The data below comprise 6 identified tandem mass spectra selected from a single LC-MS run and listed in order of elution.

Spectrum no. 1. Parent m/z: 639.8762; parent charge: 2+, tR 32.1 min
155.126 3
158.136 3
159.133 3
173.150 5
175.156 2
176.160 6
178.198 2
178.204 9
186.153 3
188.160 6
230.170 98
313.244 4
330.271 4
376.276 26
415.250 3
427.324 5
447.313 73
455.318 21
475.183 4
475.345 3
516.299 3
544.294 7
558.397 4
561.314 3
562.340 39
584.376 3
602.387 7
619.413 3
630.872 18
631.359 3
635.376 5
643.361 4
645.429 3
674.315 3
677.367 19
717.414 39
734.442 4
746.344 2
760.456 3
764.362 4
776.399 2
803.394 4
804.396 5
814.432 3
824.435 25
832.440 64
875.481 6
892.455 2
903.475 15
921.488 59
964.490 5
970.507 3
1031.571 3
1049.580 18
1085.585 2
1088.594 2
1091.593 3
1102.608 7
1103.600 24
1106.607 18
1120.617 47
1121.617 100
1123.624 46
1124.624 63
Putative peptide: K(+229.16)PFDDAK(+229.16), highly likely, 85%; else (+229.16)-KPFDDAK(+229.16), less likely, 5%
These differ only in where the modification sits.
Molecular formula: C53[13C]8H97N11[15N]2O16 | Matched intensity: 54% | Bond coverage: 6 of 6 | Neutral mass: 1277.738 Da
Marked peaks, taking the likeliest candidate: 230.170 whole tag, 330.271 a(1), 376.276 y(1), 427.324 a(2), 447.313 y(2), 455.318 b(2), 475.183 int(PFDD), 562.340 y(3), 584.376 b(3)-H2O, 602.387 b(3), 630.872 precursor-H2O++, 631.359 precursor-NH3++, 677.367 y(4), 717.414 b(4), 814.432 b(5)-H2O, 824.435 y(5), 832.440 b(5), 875.481 a(6), 903.475 b(6), 921.488 y(6)

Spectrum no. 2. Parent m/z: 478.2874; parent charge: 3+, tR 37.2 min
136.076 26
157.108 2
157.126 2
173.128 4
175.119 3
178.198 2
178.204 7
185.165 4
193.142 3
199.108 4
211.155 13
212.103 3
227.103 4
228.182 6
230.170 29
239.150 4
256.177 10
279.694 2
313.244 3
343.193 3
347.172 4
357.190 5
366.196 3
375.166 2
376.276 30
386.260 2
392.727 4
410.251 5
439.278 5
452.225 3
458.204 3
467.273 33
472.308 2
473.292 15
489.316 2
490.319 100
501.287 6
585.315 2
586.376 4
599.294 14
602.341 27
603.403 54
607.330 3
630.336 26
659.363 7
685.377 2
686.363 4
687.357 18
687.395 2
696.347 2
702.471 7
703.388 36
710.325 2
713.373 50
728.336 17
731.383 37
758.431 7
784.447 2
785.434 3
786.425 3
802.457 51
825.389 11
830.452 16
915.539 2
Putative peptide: RVPGGYTVINK(+229.16), almost certain, 99%
Molecular formula: C62[13C]4H110N17[15N]O17 | Matched intensity: 76% | Bond coverage: 8 of 10 | Neutral mass: 1431.840 Da
Marked peaks: 136.076 immonium Y, 212.103 int(PGG), 228.182 a(2), 230.170 whole tag, 239.150 b(2)-NH3, 256.177 b(2), 357.190 b(7)-H2O++, 366.196 b(7)++, 375.166 int(PGGY), 376.276 y(1), 410.251 b(4), 439.278 a(5), 467.273 b(5), 472.308 y(2)-H2O, 473.292 y(2)-NH3, 490.319 y(2), 586.376 y(3)-NH3, 602.341 a(6), 603.403 y(3), 630.336 b(6), 702.471 y(4), 703.388 a(7), 713.373 b(7)-H2O, 731.383 b(7), 802.457 a(8), 830.452 b(8)

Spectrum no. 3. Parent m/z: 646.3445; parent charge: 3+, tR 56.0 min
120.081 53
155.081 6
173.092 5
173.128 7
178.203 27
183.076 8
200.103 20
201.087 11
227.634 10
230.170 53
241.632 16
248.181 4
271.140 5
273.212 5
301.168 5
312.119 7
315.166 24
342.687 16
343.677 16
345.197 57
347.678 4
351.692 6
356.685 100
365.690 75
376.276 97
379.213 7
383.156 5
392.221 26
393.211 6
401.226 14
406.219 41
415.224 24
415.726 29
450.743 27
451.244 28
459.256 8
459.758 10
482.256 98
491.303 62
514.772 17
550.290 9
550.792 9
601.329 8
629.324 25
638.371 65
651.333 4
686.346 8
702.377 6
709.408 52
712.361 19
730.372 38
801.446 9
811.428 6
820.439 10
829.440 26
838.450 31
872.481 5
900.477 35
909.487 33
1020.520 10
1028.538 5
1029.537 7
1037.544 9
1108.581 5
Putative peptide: (+229.16)-N(+0.98)HFTVAQAEAFDK(+229.16), almost certain, 99%
Molecular formula: C82[13C]8H135N19[15N]2O26 | Matched intensity: 84% | Bond coverage: 12 of 12 | Neutral mass: 1936.012 Da
Marked peaks: 120.081 immonium F, 173.092 int(AE-CO), 183.076 int(AE-H2O), 200.103 int(AQ), 201.087 int(AE), 230.170 whole tag, 241.632 b(2)++, 271.140 int(AQA), 315.166 b(3)++, 345.197 b(1), 356.685 b(4)-H2O++, 365.690 b(4)++, 376.276 y(1), 406.219 b(5)-H2O++, 415.224 b(5)++, 450.743 b(6)++, 451.244 b(6)++ iso1, 482.256 b(2), 491.303 y(2), 514.772 b(7)++, 550.290 b(8)++, 550.792 b(8)++ iso1, 601.329 a(3), 629.324 b(3), 638.371 y(3), 702.377 a(4), 709.408 y(4), 712.361 b(4)-H2O, 730.372 b(4), 801.446 a(5), 811.428 b(5)-H2O, 820.439 y(5)-H2O, 829.440 b(5), 838.450 y(5), 872.481 a(6), 900.477 b(6), 909.487 y(6), 1020.520 y(7)-NH3, 1028.538 b(7), 1037.544 y(7), 1108.581 y(8)

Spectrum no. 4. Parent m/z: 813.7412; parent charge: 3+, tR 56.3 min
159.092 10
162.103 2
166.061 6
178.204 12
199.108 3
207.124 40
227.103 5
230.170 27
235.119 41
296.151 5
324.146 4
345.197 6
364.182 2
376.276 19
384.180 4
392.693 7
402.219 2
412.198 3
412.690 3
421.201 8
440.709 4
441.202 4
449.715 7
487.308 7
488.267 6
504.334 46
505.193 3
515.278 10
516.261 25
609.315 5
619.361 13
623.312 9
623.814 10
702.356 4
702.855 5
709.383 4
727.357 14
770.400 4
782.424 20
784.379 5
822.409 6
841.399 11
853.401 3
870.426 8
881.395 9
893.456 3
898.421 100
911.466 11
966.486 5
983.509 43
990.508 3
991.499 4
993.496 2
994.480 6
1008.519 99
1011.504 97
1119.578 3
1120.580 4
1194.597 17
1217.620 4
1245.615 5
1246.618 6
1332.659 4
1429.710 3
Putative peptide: (+229.16)-N(+0.98)GNPNGGGLPHWPEYDQK(+229.16), almost certain, 99%
Molecular formula: C103[13C]8H161N27[15N]2O33 | Matched intensity: 87% | Bond coverage: 15 of 17 | Neutral mass: 2438.202 Da
Marked peaks: 159.092 immonium W, 199.108 int(PE-CO), 207.124 int(PH-CO), 227.103 int(PE), 230.170 whole tag, 235.119 int(PH), 296.151 int(HW-CO), 324.146 int(HW), 345.197 b(1), 376.276 y(1), 402.219 b(2), 421.201 int(PHW), 487.308 y(2)-NH3, 488.267 a(3), 504.334 y(2), 505.193 int(PEYD), 516.261 b(3), 619.361 y(3), 623.312 b(11)++, 623.814 b(11)++ iso1, 727.357 b(5), 782.424 y(4), 784.379 b(6), 841.399 b(7), 870.426 a(8), 881.395 b(8)-NH3, 893.456 y(5)-H2O, 898.421 b(8), 911.466 y(5), 983.509 a(9), 990.508 y(6)-H2O, 991.499 y(6)-NH3, 993.496 b(9)-H2O, 994.480 b(9)-NH3, 1008.519 y(6), 1011.504 b(9), 1194.597 y(7), 1217.620 a(11), 1245.615 b(11), 1246.618 b(11) iso1

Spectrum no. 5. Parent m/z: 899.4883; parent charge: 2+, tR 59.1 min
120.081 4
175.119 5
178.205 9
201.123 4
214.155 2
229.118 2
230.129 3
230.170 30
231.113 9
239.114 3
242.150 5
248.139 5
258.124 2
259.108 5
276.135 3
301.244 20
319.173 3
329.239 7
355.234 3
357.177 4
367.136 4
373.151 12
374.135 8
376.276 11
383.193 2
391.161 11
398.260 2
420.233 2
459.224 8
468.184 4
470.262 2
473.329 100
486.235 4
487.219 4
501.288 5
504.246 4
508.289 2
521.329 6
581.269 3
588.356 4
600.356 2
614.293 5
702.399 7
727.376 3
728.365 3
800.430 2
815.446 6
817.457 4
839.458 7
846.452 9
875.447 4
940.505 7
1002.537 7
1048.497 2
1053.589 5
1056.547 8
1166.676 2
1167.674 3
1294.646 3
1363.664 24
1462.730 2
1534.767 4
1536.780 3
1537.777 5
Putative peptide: QFDIQLLTHNDPK(+229.16), almost certain, 99%
Molecular formula: C78[13C]4H129N20[15N]O24 | Matched intensity: 61% | Bond coverage: 11 of 12 | Neutral mass: 1796.962 Da
Marked peaks: 120.081 immonium F, 201.123 int(DI-CO), 214.155 int(IQ-CO), 229.118 int(DI), 230.170 whole tag, 239.114 int(TH), 242.150 int(IQ), 248.139 a(2), 258.124 b(2)-H2O, 259.108 b(2)-NH3, 276.135 b(2), 355.234 int(IQL), 357.177 int(DIQ), 367.136 int(HND), 373.151 b(3)-H2O, 374.135 b(3)-NH3, 376.276 y(1), 391.161 b(3), 468.184 int(THND), 470.262 int(DIQL), 473.329 y(2), 486.235 b(4)-H2O, 487.219 b(4)-NH3, 504.246 b(4), 588.356 y(3), 614.293 b(5)-H2O, 702.399 y(4), 727.376 b(6)-H2O, 728.365 b(6)-NH3, 839.458 y(5), 940.505 y(6), 1053.589 y(7), 1166.676 y(8)

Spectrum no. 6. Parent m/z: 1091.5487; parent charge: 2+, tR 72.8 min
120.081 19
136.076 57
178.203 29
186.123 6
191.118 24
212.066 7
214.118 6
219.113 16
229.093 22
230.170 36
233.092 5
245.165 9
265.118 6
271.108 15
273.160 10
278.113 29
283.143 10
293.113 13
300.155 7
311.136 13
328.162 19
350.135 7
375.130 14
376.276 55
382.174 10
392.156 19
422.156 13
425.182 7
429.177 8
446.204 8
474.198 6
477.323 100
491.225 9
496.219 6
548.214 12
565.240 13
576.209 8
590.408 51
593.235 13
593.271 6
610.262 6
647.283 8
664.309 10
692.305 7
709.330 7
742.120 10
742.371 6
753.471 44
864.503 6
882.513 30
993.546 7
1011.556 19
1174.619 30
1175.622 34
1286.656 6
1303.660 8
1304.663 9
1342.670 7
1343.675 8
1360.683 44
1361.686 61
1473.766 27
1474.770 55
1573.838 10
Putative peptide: AFYNNVLGEYEEYITK(+229.16), almost certain, 99%
Molecular formula: C99[13C]4H149N20[15N]O31 | Matched intensity: 78% | Bond coverage: 14 of 15 | Neutral mass: 2181.083 Da
Marked peaks: 120.081 immonium F, 136.076 immonium Y, 186.123 int(NV-CO), 191.118 a(2), 214.118 int(NV), 219.113 b(2), 229.093 int(NN), 230.170 whole tag, 265.118 int(EY-CO), 278.113 int(YN), 283.143 int(FY-CO), 293.113 int(EY), 300.155 int(LGE), 311.136 int(FY), 328.162 int(NNV), 350.135 int(GEY), 376.276 y(1), 382.174 b(3), 392.156 int(YNN), 422.156 int(EYE), 425.182 int(FYN), 477.323 y(2), 491.225 int(YNNV), 496.219 b(4), 590.408 y(3), 593.235 b(5)-NH3, 610.262 b(5), 692.305 b(6)-NH3, 709.330 b(6), 753.471 y(4), 864.503 y(5)-H2O, 882.513 y(5), 993.546 y(6)-H2O, 1011.556 y(6), 1174.619 y(7), 1175.622 y(7) iso1, 1303.660 y(8), 1304.663 y(8) iso1, 1342.670 y(9)-H2O, 1343.675 y(9)-H2O iso1, 1360.683 y(9), 1361.686 y(9) iso1, 1473.766 y(10)

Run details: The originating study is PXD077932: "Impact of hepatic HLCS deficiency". Species of origin: Mus musculus. The sample: run type: fraction series; material: liver; genotype: Hlcs floxed; time: 24 h fasted; tmt mix: eGFP-injected control and iCre-injected Hlcs liver knockout; fraction: 14. The proteins underwent trypsin digestion. Instrument and fragmentation method: Orbitrap Fusion Lumos, HCD.